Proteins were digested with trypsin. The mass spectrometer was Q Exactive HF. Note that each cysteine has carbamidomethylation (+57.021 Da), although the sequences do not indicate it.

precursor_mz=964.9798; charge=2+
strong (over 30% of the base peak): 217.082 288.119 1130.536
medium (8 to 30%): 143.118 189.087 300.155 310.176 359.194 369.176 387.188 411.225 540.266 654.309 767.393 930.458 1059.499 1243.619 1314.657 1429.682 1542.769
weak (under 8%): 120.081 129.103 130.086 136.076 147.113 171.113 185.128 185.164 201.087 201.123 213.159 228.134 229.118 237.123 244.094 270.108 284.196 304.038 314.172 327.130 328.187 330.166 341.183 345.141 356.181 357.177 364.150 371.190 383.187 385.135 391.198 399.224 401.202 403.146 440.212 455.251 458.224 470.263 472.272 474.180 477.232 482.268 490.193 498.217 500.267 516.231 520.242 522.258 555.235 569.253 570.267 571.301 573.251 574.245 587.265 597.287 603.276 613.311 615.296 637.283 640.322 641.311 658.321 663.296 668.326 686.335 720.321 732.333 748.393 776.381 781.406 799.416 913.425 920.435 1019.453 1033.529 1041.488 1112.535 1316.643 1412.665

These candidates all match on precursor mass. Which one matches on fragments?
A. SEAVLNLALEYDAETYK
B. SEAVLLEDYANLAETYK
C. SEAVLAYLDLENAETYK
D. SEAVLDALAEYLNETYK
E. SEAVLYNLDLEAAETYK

D, namely SEAVLDALAEYLNETYK. b and y ions matched to peaks: 11 for A, 10 for B, 11 for C, 20 for D and 11 for E.

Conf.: 99%
Assignments: y1-H2O+ = 129.10, y1-NH3+ = 130.09, Imm-Y = 136.08, int. AV-CO = 143.12, y1+ = 147.11, int. AV = 171.11, int. AL = 185.13, int. VL-CO = 185.16, a2+ = 189.09, int. EA = 201.09, int. LD-CO = 201.12, int. VL = 213.16, b2+ = 217.08, int. LN = 228.13, int. LD = 229.12, int. NE = 244.09, b3-H2O+ = 270.11, int. AVL = 284.20, b3+ = 288.12, int. EAV = 300.16, y2+ = 310.18, int. LAE = 314.17, int. NET-H2O = 327.13, int. VLD = 328.19, int. NET = 345.14, int. LNE = 357.18, a4+ = 359.19, int. AEY = 364.15, b4-H2O+ = 369.18, int. DALA = 371.19, b4+ = 387.19, int. YLN = 391.20, int. AVLD = 399.22, y3+ = 411.23, int. LNET = 458.22, int. LAEY = 477.23, b5+ = 500.27, int. EYLN = 520.24, y4-H2O+ = 522.26, y4+ = 540.27, b6-H2O+ = 597.29, y10-H2O++ = 613.31, b6+ = 615.30, y5-NH3+ = 637.28, y5+ = 654.31, b7-H2O+ = 668.33, b7+ = 686.34, y6+ = 767.39, b8-H2O+ = 781.41, b8+ = 799.42, y7-NH3+ = 913.43, y7+ = 930.46, y8-H2O+ = 1041.49, y8+ = 1059.50, y9-H2O+ = 1112.54, y9+ = 1130.54, y10+ = 1243.62, y11+ = 1314.66, y12-NH3+ = 1412.67, y12+ = 1429.68, y13+ = 1542.77